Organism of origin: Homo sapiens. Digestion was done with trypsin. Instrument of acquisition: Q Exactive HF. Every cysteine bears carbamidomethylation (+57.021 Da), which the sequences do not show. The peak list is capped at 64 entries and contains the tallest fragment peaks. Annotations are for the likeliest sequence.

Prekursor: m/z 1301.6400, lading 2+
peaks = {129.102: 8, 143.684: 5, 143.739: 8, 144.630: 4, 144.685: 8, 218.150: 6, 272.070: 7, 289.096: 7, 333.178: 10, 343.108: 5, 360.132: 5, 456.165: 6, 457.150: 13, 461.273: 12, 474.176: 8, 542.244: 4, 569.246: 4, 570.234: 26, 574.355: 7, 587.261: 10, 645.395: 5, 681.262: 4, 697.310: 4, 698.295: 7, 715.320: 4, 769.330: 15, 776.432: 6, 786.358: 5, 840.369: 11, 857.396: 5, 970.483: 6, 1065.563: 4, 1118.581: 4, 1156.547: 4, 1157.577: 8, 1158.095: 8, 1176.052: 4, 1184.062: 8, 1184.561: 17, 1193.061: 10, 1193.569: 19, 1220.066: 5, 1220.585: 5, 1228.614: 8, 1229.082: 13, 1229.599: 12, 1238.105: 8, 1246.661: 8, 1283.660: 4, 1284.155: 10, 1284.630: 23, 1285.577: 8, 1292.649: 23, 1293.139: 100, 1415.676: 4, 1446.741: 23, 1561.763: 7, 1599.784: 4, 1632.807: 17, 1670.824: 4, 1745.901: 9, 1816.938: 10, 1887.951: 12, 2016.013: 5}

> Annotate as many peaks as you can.
129.102 (y1-H2O), 218.150 (y2), 272.070 (b2-NH3), 289.096 (b2), 333.178 (y3), 343.108 (b3-NH3), 360.132 (b3), 456.165 (b4-H2O), 457.150 (b4-NH3), 461.273 (y4), 474.176 (b4), 569.246 (b5-H2O), 570.234 (b5-NH3), 574.355 (y5), 587.261 (b5), 645.395 (y6), 697.310 (b6-H2O), 698.295 (b6-NH3), 715.320 (b6), 769.330 (b7-NH3), 776.432 (y7), 786.358 (b7), 840.369 (b8-NH3), 857.396 (b8), 970.483 (b9), 1156.547 (b11), 1184.062 (b22-H2O++), 1184.561 (b22-NH3++), 1193.061 (b22++), 1193.569 (b22++ 13C), 1220.066 (b23-NH3++), 1228.614 (y23-H2O++), 1229.082 (y23-NH3++), 1246.661 (y11), 1292.649 (prec-H2O++), 1293.139 (prec-NH3++), 1446.741 (y13), 1561.763 (y14), 1632.807 (y15), 1745.901 (y16), 1816.938 (y17), 1887.951 (y18), 2016.013 (y19)

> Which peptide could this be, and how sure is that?
QCANLQAAIADAEQRGEMALKDAK
Estimated probability: 99%
Not ruled out: nothing close

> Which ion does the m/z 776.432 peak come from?
You are looking at y7 at m/z 776.432, which corresponds to the last 7 residues (MALKDAK), charge 1+.

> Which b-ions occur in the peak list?
b2, b3, b4, b5, b6, b7, b8, b9, b11 and b22.

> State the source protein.
Keratin, type II cytoskeletal 6A (KRT6A, P02538), residues 401 to 424 (not unique: other genes encoding it, 1).